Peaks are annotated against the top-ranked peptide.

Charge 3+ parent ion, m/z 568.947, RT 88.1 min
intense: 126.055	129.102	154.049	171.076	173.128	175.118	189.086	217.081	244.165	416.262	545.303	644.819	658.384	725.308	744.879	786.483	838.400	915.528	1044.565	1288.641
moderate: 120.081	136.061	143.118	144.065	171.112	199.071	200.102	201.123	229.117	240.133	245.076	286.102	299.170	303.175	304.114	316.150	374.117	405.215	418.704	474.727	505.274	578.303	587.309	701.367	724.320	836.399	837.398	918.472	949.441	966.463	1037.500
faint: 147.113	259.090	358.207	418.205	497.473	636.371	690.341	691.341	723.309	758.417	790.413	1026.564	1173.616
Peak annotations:
- a2, 189.086
- b2, 217.081
- y12 2+, 744.879
- y5, 658.384
- y6, 786.483
- int(SL-CO), 173.128
- y4, 545.303
- y10 2+, 644.819
- y7, 915.528
- y1, 175.118
- y3, 416.262
- y8, 1044.565
- y10, 1288.641
- int(SL), 201.123
- int(DE), 245.076
- y9 2+, 587.309
- int(SLD), 316.150
- int(DEE), 374.117
- int(LD), 229.117
- b3, 304.114
- b3-H2O, 286.102
- b2-H2O, 199.071
- y2, 303.175
- y11 2+, 701.367
- y9-H2O 2+, 578.303
- y8-H2O, 1026.564
- y9, 1173.616
- int(EE), 259.090
Sequence: SESLDEEEKLELQR
How sure: 99%
Could also be: -
Formula: C70H117N19O30
Calculated monoisotopic mass: 1703.8214 Da
Intensity explained: 63%
Backbone bonds with an ion: 12 of 13
Observed mass: 1703.819 Da

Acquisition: Organisms in this study: Macaca mulatta and Rattus norvegicus. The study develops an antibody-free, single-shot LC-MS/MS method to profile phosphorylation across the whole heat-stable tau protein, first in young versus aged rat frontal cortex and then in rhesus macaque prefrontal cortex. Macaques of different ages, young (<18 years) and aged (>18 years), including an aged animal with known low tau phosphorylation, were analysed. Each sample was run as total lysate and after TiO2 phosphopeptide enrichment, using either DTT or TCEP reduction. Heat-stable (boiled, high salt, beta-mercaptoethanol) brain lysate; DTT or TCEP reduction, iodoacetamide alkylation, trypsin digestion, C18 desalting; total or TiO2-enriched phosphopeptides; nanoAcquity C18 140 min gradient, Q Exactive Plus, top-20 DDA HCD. Conditions of this sample: material: dorsolateral prefrontal cortex; time: 7 years of age; age group: young; extract: heat-stable fraction, total lysate (unenriched). Digestion was done with trypsin.